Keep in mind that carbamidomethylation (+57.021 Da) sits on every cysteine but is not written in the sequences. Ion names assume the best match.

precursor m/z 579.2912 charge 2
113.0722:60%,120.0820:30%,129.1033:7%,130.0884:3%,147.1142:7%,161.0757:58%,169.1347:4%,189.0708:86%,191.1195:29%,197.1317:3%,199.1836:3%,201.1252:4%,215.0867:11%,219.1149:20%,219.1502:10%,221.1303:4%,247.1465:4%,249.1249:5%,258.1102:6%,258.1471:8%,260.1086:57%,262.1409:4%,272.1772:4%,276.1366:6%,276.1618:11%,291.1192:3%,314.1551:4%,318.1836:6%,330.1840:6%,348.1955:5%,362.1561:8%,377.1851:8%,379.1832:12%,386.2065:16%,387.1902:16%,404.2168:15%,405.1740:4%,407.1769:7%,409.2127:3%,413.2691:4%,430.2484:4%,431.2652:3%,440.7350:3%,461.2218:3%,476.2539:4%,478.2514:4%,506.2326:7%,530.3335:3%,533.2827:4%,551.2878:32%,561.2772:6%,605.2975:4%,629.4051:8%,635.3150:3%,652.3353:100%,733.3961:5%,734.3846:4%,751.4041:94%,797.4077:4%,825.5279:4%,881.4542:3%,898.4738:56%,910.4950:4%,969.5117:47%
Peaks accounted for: imm(F) (120.0820), y1-H2O (129.1033), y1-NH3 (130.0884), y1 (147.1142), a2 (161.0757), b2 (189.0708), int. AF-CO (191.1195), int. VT (201.1252), int. AF (219.1149), int. FV-CO (219.1502), int. TF-CO (221.1303), int. FV (247.1465), int. TF (249.1249), int. QE (258.1102), y2-H2O (258.1471), b3 (260.1086), int. FQ (276.1366), int. AFV (318.1836), int. FVT-H2O (330.1840), int. FVT (348.1955), int. TFQ (377.1851), a4 (379.1832), y3-H2O (386.2065), y3-NH3 (387.1902), y3 (404.2168), b4 (407.1769), y7-H2O²⁺ (440.7350), y8-H2O²⁺ (476.2539), y4 (551.2878), y5-NH3 (635.3150), y5 (652.3353), y6-H2O (733.3961), y6-NH3 (734.3846), y6 (751.4041), y7-NH3 (881.4542), y7 (898.4738), y8 (969.5117)
Proposed sequence: GMAFVTFQEK [99%]
Chemical formula: C53H80N12O15S
Theoretical neutral mass: 1156.5587 Da
Precursor error: +7.9 ppm
Explained intensity: 81%
Bonds covered: 7 of 9
Species: Homo sapiens
Measured neutral mass: 1156.568 Da
Stretches of unproven order: G1-M2, Q8-E9

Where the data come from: The sample was obtained from Homo sapiens. Method used for fragmentation: HCD.